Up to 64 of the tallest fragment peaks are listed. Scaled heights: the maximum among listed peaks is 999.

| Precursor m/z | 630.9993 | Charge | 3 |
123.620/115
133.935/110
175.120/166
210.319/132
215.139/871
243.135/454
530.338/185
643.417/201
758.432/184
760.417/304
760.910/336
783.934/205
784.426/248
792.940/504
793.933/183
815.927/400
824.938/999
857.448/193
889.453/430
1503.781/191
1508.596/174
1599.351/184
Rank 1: LEEANSM(ox)LTKDIEILR (good)
Molecular formula: C80H139N21O29S; Calculated mass: 1889.9768 Da; Explained intensity: 69%; Backbone bonds with an ion: 7 of 15; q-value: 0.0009; Protein match: Rho-associated protein kinase 1 (ROCK1, Q13464); Protein's organism: Homo sapiens; Order not fixed by the main ion series: A4-K10, E13-L15
What each peak is: 175.120 = y1 | 215.139 = a2 | 243.135 = b2 | 530.338 = y4 | 643.417 = y5 | 758.432 = y6 | 760.417 = y13^2 | 792.940 = y14-CH4SO^2 | 815.927 = y14-H2O^2 | 824.938 = y14^2 | 889.453 = y15^2

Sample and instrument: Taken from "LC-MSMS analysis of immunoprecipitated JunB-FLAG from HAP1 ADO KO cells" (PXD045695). Sample species: Homo sapiens. Sample details: strain: HAP1; material: cells; genotype: ADO knockout, transfected with JUNB-FLAG plasmid; health: chronic myelogenous leukemia derived cell line; treatment: non-targeting control siRNA; dose: 25 nM siRNA; medium: IMDM; extract: JUNB-FLAG immunoprecipitation (Flag-Trap), Arg-C digest. Instrument = Orbitrap Eclipse; fragmentation = HCD.